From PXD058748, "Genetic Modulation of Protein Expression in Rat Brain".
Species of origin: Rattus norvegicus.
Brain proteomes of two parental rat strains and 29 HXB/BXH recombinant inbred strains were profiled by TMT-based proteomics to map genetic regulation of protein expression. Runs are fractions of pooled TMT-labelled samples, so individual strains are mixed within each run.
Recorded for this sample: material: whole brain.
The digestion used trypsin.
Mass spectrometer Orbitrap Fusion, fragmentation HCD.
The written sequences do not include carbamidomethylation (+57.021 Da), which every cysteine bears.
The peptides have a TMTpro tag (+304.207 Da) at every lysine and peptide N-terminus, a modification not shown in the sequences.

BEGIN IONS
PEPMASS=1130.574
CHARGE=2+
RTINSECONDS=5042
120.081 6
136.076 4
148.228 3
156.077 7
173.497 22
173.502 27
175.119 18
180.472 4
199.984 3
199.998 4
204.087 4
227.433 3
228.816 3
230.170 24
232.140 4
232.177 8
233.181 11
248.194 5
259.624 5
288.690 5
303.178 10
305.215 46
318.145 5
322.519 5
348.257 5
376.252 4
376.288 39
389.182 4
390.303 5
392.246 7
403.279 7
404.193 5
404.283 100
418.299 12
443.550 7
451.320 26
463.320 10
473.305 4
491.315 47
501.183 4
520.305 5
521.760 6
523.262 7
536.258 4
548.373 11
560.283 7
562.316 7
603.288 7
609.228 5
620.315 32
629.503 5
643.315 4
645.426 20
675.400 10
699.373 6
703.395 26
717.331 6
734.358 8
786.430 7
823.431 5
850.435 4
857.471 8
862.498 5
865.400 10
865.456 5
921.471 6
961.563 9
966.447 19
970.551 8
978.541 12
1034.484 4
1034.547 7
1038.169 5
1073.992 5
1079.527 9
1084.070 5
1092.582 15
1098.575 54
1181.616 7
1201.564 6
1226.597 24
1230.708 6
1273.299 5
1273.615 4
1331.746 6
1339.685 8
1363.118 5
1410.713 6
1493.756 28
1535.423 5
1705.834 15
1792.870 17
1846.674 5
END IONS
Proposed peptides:
1. VSPDM(ox)AIFITMNPGYAGR: 0.99
Modifications: oxidation on M5
Chemical formula: C94[13C]7H159N23[15N]2O29S2
Bond coverage: 15 of 17
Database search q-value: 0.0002
Precursor neutral mass: 2259.133 Da
Stretches of unproven order: P3-D4, G14-Y15
Explained peaks: {"F immonium": 120.08, "Y immonium": 136.08, "y1": 175.12, "y2": 232.14, "y3": 303.18, "tag ion": 305.22, "int PGY": 318.15, "a1": 376.29, "int PGYA": 389.18, "b1": 404.28, "a2": 463.32, "b2-H2O": 473.31, "b2": 491.32, "y5": 523.26, "y6-NH3": 603.29, "y6": 620.32, "a4": 675.40, "b4": 703.40, "y7-NH3": 717.33, "y7": 734.36, "b5-CH4SO": 786.43, "b5": 850.44, "b6-CH4SO": 857.47, "y8": 865.40, "b6": 921.47, "y9": 966.45, "b7-CH4SO": 970.55, "b7": 1034.55, "y10": 1079.53, "precursor-CH4SO++": 1098.58, "b8": 1181.62, "y11": 1226.60, "b9-CH4SO": 1230.71, "b10-CH4SO": 1331.75, "y12": 1339.69, "y13": 1410.71, "y14-CH4SO": 1493.76, "y16-CH4SO": 1705.83, "y17-CH4SO": 1792.87}